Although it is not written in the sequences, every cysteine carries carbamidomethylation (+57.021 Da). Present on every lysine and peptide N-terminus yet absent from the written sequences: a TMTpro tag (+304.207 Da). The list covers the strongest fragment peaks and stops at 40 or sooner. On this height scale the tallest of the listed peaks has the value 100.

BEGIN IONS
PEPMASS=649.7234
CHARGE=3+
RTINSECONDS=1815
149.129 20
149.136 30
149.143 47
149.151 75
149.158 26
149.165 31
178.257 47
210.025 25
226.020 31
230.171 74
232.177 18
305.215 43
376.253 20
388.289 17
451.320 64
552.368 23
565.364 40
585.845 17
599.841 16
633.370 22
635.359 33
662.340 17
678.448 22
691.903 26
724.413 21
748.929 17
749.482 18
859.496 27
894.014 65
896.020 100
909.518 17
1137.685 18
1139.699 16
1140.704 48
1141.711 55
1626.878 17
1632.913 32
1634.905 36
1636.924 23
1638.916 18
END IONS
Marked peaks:
* 451.32 = y(1) +K
* 565.36 = y(2) +N
* 678.45 = y(3) +I
* 749.48 = y(4) +A
* 909.52 = y(5) +C
* 599.84 = b(5)²⁺
* 635.36 = b(6)²⁺ +A
* 691.90 = b(7)²⁺ +I
* 748.93 = b(8)²⁺ +N
* 305.22 = intact tag
Peptide: EKTACAINK (0.99)
Elemental formula: C66[13C]21H150N16[15N]6O24S
Monoisotopic mass: 1946.1441 Da
Error: +2.2 ppm
Cleavages seen: 5 of 8
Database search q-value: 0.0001
Precursor neutral mass: 1946.148 Da
Order taken from the database: E1-A4

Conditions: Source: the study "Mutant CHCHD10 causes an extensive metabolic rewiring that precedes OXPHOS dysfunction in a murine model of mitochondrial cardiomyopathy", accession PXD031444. Source species: Mus musculus. The study asks how mutant CHCHD10 drives metabolic rewiring and the mitochondrial integrated stress response in the heart before bioenergetic failure. Heart tissue from CHCHD10 knock-in mutant mice and wild-type controls was profiled by proteomics. Protein cleavage by trypsin. Precursors were fragmented using HCD; instrument: Orbitrap Fusion Lumos.